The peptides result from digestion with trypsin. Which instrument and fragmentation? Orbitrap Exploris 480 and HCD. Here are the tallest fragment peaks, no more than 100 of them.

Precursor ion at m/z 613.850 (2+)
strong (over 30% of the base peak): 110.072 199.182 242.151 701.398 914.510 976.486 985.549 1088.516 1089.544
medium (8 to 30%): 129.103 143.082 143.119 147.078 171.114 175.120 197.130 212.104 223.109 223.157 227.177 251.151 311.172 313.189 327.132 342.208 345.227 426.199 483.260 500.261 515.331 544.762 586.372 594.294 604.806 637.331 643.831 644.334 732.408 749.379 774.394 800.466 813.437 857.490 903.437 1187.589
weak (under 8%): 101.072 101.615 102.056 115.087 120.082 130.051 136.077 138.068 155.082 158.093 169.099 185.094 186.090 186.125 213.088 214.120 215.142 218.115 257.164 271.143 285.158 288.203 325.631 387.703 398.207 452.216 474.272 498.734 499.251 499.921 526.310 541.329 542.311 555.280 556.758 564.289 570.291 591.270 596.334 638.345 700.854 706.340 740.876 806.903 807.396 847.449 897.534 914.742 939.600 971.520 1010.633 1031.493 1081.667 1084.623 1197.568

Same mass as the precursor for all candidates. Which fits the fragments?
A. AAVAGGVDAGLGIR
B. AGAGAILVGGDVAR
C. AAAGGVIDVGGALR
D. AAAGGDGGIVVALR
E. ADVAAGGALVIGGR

Option A: AAVAGGVDAGLGIR. Ion types: b and y; matched: 14 for A, 2 for B, 7 for C, 6 for D and 1 for E.

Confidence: 99%
Peaks accounted for: 914.510 y10; 985.549 y11; 242.151 b3; 701.398 y7; 857.490 y9; 586.372 y6; 143.082 b2; 175.120 y1; 515.331 y5; 345.227 y3; 800.466 y8; 313.189 b4; 115.087 a2; 1084.623 y12; 285.158 int(VAGG); 214.120 int(GGV); 158.093 y1-NH3; 186.090 int(AGG); 288.203 y2